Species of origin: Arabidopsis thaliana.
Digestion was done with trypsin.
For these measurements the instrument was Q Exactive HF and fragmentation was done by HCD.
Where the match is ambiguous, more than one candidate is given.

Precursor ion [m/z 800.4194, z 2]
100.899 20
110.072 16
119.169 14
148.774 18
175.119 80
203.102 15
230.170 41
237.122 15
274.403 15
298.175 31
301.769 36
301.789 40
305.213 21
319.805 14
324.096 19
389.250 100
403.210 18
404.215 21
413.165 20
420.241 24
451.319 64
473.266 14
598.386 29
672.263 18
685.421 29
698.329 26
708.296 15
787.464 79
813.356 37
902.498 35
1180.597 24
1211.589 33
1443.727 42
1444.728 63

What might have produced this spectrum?
[TMTpro]-DYDDGLIDITR
Confidence: fairly confident, 90%

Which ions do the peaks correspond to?
175.119  y1
305.213  whole tag
389.250  y3
420.241  b1
698.329  b3
787.464  y7
813.356  b4
902.498  y8
1180.597  y10
1211.589  b8

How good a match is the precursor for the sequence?
The expected m/z is 800.4129, making the error +8.1 ppm.

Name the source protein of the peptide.
Pectate lyase (T26I12.20, Q9M3D5), residues 151 to 161; it is shared, with other genes numbering 4.

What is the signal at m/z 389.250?
The m/z 389.250 peak is y3, meaning the last 3 residues (ITR), charge 1+.

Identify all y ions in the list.
y1, y3, y7, y8 and y10.